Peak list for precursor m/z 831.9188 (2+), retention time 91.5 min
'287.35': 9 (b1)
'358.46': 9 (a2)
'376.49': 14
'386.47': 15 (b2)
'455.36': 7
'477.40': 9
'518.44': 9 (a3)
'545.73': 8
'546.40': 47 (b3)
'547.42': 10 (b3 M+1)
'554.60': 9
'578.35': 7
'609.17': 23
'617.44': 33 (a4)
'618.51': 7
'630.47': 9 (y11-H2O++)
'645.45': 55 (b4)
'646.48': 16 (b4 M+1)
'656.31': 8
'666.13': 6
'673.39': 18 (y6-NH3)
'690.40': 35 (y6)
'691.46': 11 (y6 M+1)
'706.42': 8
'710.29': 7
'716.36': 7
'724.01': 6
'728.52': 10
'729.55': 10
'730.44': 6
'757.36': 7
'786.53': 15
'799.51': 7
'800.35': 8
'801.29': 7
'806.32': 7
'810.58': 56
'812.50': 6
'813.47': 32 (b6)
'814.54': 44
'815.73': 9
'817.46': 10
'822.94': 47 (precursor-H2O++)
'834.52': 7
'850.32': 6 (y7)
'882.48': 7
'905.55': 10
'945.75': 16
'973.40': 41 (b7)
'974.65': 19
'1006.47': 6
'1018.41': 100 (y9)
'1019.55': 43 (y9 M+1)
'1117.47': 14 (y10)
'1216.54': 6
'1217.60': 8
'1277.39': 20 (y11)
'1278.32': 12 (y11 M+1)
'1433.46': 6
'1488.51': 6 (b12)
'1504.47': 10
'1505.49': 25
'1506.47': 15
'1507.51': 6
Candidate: [+229.1629]-GVC[+57.0215]VPAC[+57.0215]PPGTYR, probability 99%
Theoretical neutral mass: 1661.8221 Da | Precursor mass error: +0.6 ppm | Share of listed intensity explained: 56% | Cleavages seen: 7 of 12 | From protein: Insulin-like growth factor 1 receptor (Igf1r, Q60751) | Protein positions: 258-270 | Taxon: Mus musculus

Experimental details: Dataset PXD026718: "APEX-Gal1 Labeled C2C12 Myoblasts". The sample material stems from Mus musculus. The sample: strain: C2C12; material: myoblast cells; treatment: APEX-galectin-1 proximity labeling; extract: streptavidin enrichment of biotinylated proteins. The proteins were cleaved with trypsin. The measurements used Orbitrap Fusion as the mass spectrometer and CID for fragmentation. Low-resolution MS/MS; allow 0.5 m/z on fragment masses.